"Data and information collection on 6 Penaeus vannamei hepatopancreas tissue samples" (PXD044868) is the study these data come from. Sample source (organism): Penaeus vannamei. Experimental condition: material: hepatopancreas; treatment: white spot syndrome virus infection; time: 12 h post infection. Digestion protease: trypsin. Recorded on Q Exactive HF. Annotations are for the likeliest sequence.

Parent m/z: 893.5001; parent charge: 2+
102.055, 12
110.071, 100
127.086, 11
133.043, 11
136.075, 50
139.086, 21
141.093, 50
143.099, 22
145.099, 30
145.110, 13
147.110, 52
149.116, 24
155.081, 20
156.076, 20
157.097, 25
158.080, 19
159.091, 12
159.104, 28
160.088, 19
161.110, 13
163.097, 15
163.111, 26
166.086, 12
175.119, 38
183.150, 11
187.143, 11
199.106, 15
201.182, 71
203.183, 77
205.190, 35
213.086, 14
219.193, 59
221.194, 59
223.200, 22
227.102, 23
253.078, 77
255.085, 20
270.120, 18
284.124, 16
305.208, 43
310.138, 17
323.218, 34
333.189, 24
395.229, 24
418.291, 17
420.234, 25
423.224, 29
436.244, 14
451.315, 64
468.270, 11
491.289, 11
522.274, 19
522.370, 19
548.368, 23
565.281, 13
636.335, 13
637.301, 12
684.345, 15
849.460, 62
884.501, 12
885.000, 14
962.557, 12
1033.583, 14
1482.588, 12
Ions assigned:
y1 +K(itraq8)	451.315
y5	849.460
y6 +I	962.557
y7 +A	1033.583
b3-NH3	310.138
b4-NH3	423.224
b6-H2O	636.335
precursor-H2O²⁺	884.501
precursor-NH3²⁺	885.000
Sequence: QPTLVDVAIPDDAK(itraq8) (0.75)
Observed mass: 1784.986 Da